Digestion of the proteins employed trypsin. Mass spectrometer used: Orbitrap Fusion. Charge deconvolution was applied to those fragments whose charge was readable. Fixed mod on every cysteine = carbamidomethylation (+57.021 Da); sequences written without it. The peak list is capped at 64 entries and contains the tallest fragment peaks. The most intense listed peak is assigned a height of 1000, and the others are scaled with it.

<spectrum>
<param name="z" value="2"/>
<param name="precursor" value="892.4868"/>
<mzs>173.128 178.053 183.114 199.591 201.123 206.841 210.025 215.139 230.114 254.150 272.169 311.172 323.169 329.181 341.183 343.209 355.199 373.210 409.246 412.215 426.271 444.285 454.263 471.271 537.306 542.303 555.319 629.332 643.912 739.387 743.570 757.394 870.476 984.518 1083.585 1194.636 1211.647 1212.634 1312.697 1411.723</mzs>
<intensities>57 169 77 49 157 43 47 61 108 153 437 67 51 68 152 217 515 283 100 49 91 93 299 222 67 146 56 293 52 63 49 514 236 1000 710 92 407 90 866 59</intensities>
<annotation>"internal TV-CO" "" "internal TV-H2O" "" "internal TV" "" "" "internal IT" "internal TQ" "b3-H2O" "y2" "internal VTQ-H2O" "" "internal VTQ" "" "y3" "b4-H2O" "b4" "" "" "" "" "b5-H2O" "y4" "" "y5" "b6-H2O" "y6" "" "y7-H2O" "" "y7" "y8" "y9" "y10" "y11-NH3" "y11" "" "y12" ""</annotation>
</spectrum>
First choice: TGITVTQVNIQSAQAPR
Est. probability: 0.99
Molecular formula: C75H130N24O26 | Theoretical neutral mass: 1782.9588 Da | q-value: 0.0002 | Measured neutral mass: 1782.959 Da | Order taken from the database: T1-T4, P16-R17